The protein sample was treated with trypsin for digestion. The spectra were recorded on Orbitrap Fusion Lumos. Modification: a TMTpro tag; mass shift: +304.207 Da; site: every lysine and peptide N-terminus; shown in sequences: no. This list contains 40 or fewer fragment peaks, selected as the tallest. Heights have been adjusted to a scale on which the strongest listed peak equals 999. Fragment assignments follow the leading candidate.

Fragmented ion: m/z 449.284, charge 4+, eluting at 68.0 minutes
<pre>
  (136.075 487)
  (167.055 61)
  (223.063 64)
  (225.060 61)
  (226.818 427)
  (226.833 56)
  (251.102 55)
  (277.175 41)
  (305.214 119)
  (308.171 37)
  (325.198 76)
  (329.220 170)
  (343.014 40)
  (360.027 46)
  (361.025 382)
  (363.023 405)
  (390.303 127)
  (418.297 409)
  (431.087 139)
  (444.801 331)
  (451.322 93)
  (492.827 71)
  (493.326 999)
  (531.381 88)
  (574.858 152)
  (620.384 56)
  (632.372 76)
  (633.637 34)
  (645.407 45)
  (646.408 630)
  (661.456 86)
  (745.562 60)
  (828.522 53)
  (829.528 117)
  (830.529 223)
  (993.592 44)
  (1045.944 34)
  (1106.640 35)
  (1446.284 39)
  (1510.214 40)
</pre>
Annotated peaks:
451.322	y1 +K
661.456	y3 +PL
444.801	y5(2+) +AR
493.326	y6(2+) +P
329.220	y6(3+)
574.858	y7(2+) +Y
632.372	y8(2+) +D
418.297	b1 +I
531.381	b2 +L
646.408	b3 +D
390.303	a1
325.198	internal-PAR
136.075	imm. Y
305.214	intact tag
Peptide call: ILDYPARPLK [0.99]
PTMs: only the fixed ones | Molecular formula: C72[13C]14H142N16[15N]4O20 | Matched intensity: 59% | Backbone bonds with an ion: 7 of 9 | Neutral mass: 1793.107 Da | Stretches of unproven order: A6-R7, P8-L9